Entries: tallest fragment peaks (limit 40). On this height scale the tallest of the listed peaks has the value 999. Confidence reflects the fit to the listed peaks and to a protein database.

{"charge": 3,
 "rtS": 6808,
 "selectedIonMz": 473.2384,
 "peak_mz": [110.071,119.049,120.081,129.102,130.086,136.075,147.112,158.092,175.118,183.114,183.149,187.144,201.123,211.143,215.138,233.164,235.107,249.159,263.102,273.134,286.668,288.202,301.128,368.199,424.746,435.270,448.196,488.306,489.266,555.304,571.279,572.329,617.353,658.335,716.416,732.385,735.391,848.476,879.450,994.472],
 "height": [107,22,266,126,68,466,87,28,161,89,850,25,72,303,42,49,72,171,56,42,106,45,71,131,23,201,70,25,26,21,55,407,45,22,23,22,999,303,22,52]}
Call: YLFDFDKVNEK, 99%
Calculated monoisotopic mass: 1416.6925 Da; Precursor mass error: +0.6 ppm; Intensity explained: 24%; Backbone bonds with an ion: 7 of 10; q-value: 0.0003; Protein's organism: Saccharomyces cerevisiae; Stretches of unproven order: Y1-L2, V8-E10
Fragment ions: 147.112 -> y1, 489.266 -> y4, 617.353 -> y5, 732.385 -> y6, 879.450 -> y7, 994.472 -> y8, 571.279 -> y9++, 129.102 -> y1-H2O, 130.086 -> y1-NH3, 249.159 -> a2, 120.081 -> F immonium, 136.075 -> Y immonium

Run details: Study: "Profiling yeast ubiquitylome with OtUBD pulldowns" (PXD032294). Sampled organism(s): Saccharomyces cerevisiae. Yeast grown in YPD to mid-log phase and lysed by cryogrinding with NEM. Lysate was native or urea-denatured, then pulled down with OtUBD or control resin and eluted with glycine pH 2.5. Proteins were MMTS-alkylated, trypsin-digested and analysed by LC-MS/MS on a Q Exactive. Cleavage enzyme: trypsin. Run on Q Exactive.